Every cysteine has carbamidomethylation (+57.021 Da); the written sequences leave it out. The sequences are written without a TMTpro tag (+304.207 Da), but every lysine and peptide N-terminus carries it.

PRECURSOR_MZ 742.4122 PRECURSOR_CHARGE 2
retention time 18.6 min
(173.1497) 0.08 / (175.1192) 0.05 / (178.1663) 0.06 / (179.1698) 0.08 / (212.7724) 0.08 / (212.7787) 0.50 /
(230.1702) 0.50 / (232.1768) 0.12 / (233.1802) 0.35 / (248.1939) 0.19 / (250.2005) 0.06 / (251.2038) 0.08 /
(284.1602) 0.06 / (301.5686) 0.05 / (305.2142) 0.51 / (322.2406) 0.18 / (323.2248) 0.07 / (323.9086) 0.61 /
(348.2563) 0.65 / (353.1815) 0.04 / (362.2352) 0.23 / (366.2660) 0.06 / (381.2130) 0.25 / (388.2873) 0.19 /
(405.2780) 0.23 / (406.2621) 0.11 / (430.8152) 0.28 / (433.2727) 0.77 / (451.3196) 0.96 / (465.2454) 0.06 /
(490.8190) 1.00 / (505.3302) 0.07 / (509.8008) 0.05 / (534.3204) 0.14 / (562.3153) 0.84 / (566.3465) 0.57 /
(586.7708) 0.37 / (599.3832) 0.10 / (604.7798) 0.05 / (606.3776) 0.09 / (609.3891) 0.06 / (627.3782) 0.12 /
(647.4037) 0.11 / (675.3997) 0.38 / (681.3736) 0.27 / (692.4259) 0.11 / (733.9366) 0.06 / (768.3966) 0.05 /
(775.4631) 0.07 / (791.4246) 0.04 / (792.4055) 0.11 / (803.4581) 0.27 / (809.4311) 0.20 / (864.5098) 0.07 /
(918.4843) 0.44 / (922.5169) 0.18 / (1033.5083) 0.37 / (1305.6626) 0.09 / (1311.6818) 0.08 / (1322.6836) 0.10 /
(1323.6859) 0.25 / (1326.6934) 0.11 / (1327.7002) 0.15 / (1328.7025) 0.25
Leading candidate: QELQDDK
P(correct): 90%
PTMs: only the fixed ones
Elemental formula: C51[13C]14H108N12[15N]4O22
Calculated mass: 1482.8175 Da
Precursor error: -5.2 ppm
Backbone bonds with an ion: 6 of 6
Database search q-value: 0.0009
Observed mass: 1482.810 Da
What each peak is:
- 305.2142: cleaved tag
- 405.2780: a1
- 433.2727: b1
- 451.3196: y1
- 534.3204: a2
- 562.3153: b2
- 566.3465: y2
- 647.4037: a3
- 675.3997: b3
- 681.3736: y3
- 775.4631: a4
- 791.4246: y4-H2O
- 792.4055: y4-NH3
- 803.4581: b4
- 809.4311: y4
- 918.4843: b5
- 922.5169: y5
- 1033.5083: b6

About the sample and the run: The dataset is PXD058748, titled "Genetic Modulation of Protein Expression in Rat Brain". Material from Rattus norvegicus was analysed. Sample conditions: material: whole brain. Digestion protease: trypsin. Instrument and fragmentation method: Orbitrap Fusion, HCD.